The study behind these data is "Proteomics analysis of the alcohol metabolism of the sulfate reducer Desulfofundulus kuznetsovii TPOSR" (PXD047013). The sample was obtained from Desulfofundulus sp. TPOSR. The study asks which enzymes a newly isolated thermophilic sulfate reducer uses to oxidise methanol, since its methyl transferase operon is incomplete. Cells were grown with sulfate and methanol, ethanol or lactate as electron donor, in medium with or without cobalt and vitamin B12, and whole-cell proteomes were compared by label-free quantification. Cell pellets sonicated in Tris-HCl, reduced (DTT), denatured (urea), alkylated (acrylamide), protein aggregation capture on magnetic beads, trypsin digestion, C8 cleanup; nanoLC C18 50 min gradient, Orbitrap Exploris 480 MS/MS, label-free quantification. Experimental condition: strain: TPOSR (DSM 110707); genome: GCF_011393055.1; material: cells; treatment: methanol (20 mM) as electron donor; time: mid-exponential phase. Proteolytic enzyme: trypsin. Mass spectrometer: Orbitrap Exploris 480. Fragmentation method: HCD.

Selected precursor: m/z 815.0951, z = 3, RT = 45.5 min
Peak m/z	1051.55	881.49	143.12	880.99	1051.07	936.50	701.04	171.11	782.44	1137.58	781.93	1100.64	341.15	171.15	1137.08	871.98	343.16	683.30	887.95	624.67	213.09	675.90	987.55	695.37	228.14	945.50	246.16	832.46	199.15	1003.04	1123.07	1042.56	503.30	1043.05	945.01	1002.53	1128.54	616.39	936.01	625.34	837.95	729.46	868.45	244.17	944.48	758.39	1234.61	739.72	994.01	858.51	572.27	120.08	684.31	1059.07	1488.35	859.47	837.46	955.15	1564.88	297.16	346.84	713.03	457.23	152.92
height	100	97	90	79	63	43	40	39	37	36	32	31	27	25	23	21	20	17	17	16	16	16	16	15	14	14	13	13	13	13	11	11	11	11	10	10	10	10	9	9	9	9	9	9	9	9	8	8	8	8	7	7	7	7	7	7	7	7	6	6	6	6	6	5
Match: GIGDPDQPTPDHIIEELIKEAR, firm, 99%
Mods: none | Error: +10.0 ppm | Bond coverage: 16 of 21 | Neutral mass: 2442.263 Da
Annotated peaks:
143.12  a2
171.11  b2
213.09  internal DP
228.14  b3
246.16  y2
341.15  internal PDQ
343.16  b4
503.30  y4
616.39  y5
675.90  y11(2+)
683.30  b7
729.46  y6
758.39  y20(3+)
781.93  y13(2+)
782.44  y13(2+) M+1
832.46  y14(2+)
858.51  y7
871.98  y15-H2O(2+)
880.99  y15(2+)
881.49  y15(2+) M+1
936.01  y16-H2O(2+)
936.50  y16-NH3(2+)
945.01  y16(2+)
945.50  y16(2+) M+1
987.55  y8
994.01  y17-NH3(2+)
1002.53  y17(2+)
1051.07  y18(2+)
1100.64  y9
1137.08  y20(2+)
1137.58  y20(2+) M+1